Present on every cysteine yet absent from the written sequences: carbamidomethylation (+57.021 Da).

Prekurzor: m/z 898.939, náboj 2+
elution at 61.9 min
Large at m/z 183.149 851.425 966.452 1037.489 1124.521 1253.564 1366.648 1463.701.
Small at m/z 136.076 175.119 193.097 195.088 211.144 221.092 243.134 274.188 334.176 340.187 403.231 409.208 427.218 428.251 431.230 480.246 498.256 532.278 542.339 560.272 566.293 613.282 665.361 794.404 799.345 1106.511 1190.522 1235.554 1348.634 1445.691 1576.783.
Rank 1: GYIPLESADGEVYEVR (confident, 99%)
Mods: none
Elemental formula: C80H121N19O28
Theoretical neutral mass: 1795.8628 Da
Matched intensity: 97%
Precursor neutral mass: 1795.863 Da
Residues whose order the peaks leave open: G1-Y2
Annotation: [(136.076, "imm Y"), (175.119, "y1"), (183.149, "internal IP-CO"), (193.097, "a2"), (211.144, "internal IP"), (221.092, "b2"), (243.134, "internal LE"), (274.188, "y2"), (334.176, "b3"), (340.187, "internal PLE"), (403.231, "y3"), (427.218, "internal PLES"), (431.230, "b4"), (498.256, "internal PLESA"), (566.293, "y4"), (613.282, "internal PLESAD"), (665.361, "y5"), (794.404, "y6"), (851.425, "y7"), (966.452, "y8"), (1037.489, "y9"), (1106.511, "y10-H2O"), (1124.521, "y10"), (1235.554, "y11-H2O"), (1253.564, "y11"), (1348.634, "y12-H2O"), (1366.648, "y12"), (1445.691, "y13-H2O"), (1463.701, "y13"), (1576.783, "y14")]

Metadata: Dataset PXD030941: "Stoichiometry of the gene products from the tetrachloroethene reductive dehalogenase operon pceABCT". Peptides were generated by digestion with trypsin. Acquired on Orbitrap Exploris 480.